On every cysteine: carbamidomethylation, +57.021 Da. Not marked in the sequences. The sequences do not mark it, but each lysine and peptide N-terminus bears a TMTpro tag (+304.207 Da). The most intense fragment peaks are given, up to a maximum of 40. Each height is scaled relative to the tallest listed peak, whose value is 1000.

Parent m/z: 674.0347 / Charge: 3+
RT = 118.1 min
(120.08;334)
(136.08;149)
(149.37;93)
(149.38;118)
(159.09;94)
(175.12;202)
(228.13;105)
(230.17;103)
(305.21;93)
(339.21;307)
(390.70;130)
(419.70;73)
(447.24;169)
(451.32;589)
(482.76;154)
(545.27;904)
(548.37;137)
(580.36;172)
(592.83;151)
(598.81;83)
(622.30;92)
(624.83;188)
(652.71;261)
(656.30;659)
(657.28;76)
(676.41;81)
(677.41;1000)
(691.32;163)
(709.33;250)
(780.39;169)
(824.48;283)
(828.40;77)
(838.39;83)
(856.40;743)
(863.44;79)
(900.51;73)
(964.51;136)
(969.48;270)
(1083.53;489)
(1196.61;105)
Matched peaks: 451.32: y1 +K, 580.36: y2 +E, 677.41: y3 +P, 339.21: y3++, 824.48: y4 +F, 622.30: b3 +DSD, 709.33: b4 +S, 856.40: b5 +F, 969.48: b6 +L, 1083.53: b7 +N, 1196.61: b8 +I, 691.32: b4-H2O, 838.39: b5-H2O, 828.40: a5, 228.13: LN internal, 120.08: imm F, 305.21: intact tag
Likeliest peptide: DSDSFLNIFPEK
Match confidence: 0.99
Mods: only the fixed ones; Chemical formula: C80[13C]14H144N16[15N]4O28; Error: +0.6 ppm; Share of listed intensity explained: 55%; Backbone bonds with an ion: 9 of 11; Protein match: Microtubule-actin cross-linking factor 1, isoforms 6/7 (MACF1, O94854); Location: 801-812; Residues whose order the peaks leave open: D1-D3

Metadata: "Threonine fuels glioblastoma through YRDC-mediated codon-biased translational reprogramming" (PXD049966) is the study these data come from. Species of origin: Homo sapiens. Sample conditions: strain: GSC456; material: glioblastoma stem cells; health: glioblastoma; fraction: 04. Enzyme used for proteolysis: trypsin. Note that the data were acquired on Orbitrap Fusion Lumos with HCD fragmentation.